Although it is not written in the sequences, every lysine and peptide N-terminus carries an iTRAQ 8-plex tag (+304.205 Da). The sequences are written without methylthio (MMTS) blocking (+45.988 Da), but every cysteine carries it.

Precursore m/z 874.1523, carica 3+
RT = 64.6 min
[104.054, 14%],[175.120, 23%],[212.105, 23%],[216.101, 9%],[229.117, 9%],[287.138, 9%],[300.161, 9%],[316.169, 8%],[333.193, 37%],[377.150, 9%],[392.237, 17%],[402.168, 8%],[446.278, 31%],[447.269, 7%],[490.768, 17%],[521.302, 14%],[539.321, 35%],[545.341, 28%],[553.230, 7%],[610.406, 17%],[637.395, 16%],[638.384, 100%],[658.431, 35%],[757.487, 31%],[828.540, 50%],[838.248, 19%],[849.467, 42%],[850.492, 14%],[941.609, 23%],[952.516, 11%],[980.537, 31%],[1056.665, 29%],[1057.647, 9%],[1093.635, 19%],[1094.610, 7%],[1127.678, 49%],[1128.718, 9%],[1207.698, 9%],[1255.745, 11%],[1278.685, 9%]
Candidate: SFVPNMIGGASQADLAVLVISAR, probability 0.99
Mods: only the fixed ones | Elemental formula: C109[13C]7H194N31[15N]O34S | Calculated mass: 2619.4361 Da | Error: -0.4 ppm | Cleavages seen: 15 of 22
Peak identities:
  104.05 immonium M
  175.12 y(1)+
  212.11 internal PN
  216.10 internal SQ
  229.12 internal DL
  287.14 internal ASQ
  333.19 y(3)+
  446.28 y(4)+
  521.30 b(2)-H2O+
  539.32 b(2)+
  545.34 y(5)+
  638.38 b(3)+
  658.43 y(6)+
  757.49 y(7)+
  828.54 y(8)+
  849.47 b(5)+
  941.61 y(9)+
  980.54 b(6)+
  1127.68 y(11)+
  1255.75 y(12)+
  1278.69 b(10)+

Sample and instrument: Derived from Homo sapiens. The sample: strain: Calu-3; material: cells. Enzyme: trypsin. Mass spectrometer used: TripleTOF 5600.